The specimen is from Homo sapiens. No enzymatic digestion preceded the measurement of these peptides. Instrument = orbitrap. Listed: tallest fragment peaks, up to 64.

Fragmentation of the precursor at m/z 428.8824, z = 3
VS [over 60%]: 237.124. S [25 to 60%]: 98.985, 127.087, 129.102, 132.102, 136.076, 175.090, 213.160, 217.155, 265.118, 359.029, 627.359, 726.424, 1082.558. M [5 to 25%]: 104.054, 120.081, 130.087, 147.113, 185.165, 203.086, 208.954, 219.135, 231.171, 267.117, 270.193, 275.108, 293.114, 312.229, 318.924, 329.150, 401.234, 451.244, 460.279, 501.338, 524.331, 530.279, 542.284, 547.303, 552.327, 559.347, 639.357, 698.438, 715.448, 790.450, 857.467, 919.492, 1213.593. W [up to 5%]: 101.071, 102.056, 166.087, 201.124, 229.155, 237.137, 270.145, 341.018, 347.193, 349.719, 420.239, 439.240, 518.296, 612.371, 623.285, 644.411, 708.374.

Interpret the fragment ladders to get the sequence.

The precursor, m/z 428.8824 with charge state 3+, has neutral mass 1283.625 Da.

y ladder from the C-terminus, baseline water + proton = 19.018:
y1 147.113: +128.095 = K
y3 347.193: +200.080 = a gap consistent with A + E, or C + P
y4 460.279: +113.086 = L/I
y5 559.347: +99.068 = V
y7 790.450: +231.103 = a gap consistent with C + K
y8 919.492: +129.042 = E
y9 1082.558: +163.066 = Y
y10 1213.593: +131.035 = M
Delta mass, final y ion to intact peptide (MH+): 71.04 = A

Putting the steps together: AMYE(231.103 Da)VL(200.080 Da)K. This is not a full sequence. L = Leu or Ile.

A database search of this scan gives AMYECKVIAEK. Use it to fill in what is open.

CK weighs 231.104, for the gap of 231.103.
AE weighs 200.080, for the gap of 200.080.
Calculated mass 1283.625 Da; observed 1283.625 Da.

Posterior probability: 0.99
Fragment assignments: {"immonium Y": 136.076, "a2": 175.090, "y1-H2O": 129.102, "y9": 1082.558, "y7": 790.450, "y1": 147.113, "y8": 919.492, "y1-NH3": 130.087, "immonium M": 104.054, "b2": 203.086, "y10": 1213.593, "y8-H2O++": 451.244, "y4": 460.279, "y5": 559.347, "y3": 347.193, "immonium E": 102.056}